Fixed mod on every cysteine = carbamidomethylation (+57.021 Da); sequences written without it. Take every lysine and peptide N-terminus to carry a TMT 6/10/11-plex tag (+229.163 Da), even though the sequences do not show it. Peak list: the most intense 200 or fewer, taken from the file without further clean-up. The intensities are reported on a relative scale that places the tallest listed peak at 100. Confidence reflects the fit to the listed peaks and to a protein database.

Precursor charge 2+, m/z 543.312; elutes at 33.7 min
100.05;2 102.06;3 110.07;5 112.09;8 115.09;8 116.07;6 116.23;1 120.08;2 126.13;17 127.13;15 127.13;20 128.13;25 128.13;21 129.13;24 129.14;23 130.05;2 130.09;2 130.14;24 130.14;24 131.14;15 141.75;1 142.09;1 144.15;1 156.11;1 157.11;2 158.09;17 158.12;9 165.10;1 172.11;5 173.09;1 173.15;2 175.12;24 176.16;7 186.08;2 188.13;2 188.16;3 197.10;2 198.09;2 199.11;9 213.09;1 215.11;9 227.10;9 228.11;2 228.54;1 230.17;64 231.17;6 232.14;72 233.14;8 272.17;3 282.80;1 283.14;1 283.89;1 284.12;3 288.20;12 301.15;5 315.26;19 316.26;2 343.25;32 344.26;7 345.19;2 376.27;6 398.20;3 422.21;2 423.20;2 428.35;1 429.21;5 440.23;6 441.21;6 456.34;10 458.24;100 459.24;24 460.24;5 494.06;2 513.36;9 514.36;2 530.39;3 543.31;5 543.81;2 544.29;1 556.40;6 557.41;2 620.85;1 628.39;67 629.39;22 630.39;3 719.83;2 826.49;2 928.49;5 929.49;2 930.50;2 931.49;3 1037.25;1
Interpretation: ILGDPEGR
Match confidence: probable, 95%
Formula: C44[13C]4H81N12[15N]O15
Calculated mass: 1084.6080 Da
Bond coverage: 6 of 7
Protein: Perlecan (heparan sulfate proteoglycan 2) (Hspg2, A0A571BD72)
Neutral mass: 1084.609 Da
Matched peaks:
102.06  immonium E
112.09  immonium R-NH3
126.13  reporter
127.13  reporter
127.13  reporter
128.13  reporter
128.13  reporter
129.13  reporter
129.14  reporter
130.14  reporter
130.14  reporter
131.14  reporter
157.11  y1-H2O
158.09  y1-NH3
175.12  y1
199.11  internal PE-CO
213.09  internal DP
215.11  y2-NH3
227.10  internal PE
228.11  internal PE isotope
230.17  tag ion
231.17  tag ion isotope
232.14  y2
233.14  y2 isotope
284.12  internal PEG
315.26  a1
316.26  a1 isotope
343.25  b1
344.26  b1 isotope
428.35  a2
440.23  y4-H2O
441.21  y4-NH3
456.34  b2
458.24  y4
459.24  y4 isotope
460.24  y4 2nd isotope
513.36  b3
514.36  b3 isotope
543.31  p 2+
543.81  p 2+ isotope
628.39  b4
629.39  b4 isotope
630.39  b4 2nd isotope

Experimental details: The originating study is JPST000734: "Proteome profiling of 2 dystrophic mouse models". The biological source of the sample is Mus musculus. Sample conditions: strain: C57BL/6 background; material: tibialis anterior muscle; health: mixed: healthy and Duchenne muscular dystrophy models; time: 80 weeks of age; multiplexed genotypes: wild type, mdx, mdx52 (3 mice each); fraction: IEF fraction 36. Peptides were generated by digestion with trypsin. Setup: Q Exactive, HCD.